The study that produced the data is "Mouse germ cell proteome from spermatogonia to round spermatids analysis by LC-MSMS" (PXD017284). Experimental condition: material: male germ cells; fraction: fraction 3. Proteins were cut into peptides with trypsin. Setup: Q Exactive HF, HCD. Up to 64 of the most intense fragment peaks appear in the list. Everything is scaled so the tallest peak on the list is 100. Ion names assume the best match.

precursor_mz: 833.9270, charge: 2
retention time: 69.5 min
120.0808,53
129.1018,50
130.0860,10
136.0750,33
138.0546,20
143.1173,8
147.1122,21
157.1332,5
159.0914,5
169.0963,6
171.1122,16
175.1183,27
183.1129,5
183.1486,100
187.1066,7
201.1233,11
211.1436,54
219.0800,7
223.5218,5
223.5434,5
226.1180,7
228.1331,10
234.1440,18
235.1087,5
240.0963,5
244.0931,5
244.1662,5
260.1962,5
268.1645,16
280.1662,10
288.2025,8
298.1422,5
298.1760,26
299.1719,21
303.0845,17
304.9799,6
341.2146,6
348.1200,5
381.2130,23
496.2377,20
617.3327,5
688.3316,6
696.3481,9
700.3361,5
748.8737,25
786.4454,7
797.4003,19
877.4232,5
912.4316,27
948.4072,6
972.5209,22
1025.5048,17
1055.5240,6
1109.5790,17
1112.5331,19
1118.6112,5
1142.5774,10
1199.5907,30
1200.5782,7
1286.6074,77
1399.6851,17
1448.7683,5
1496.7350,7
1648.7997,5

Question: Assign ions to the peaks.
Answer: y1 +K at 147.11, y2 +S at 234.14, y3 +F at 381.21, y4 +D at 496.24, y6 +SL at 696.35, y7 +T at 797.40, y8 +D at 912.43, y9 +L at 1025.50, y10 +S at 1112.53, y11 +S at 1199.59, y12 +S at 1286.61, y13 +L at 1399.69, y14 +P at 1496.74, y14++ at 748.87, b2 +VA at 171.11, b3 +P at 268.16, y1-H2O at 129.10, y1-NH3 at 130.09, a2 at 143.12, int. AP at 169.10, int. LS-H2O at 183.11, int. PL-CO at 183.15, int. LS at 201.12, int. PL at 211.14, int. FS at 235.11, int. PLS-H2O at 280.17, int. PLS at 298.18, immonium F at 120.08

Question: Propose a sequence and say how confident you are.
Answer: VAPLSSSLDTSLDFSK
Reliability: 99%

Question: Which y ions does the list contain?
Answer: y1, y2, y3, y4, y6, y7, y8, y9, y10, y11, y12, y13 and y14.

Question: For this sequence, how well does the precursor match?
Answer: The theoretical value, m/z 833.9303, yields a relative error of -4.0 ppm.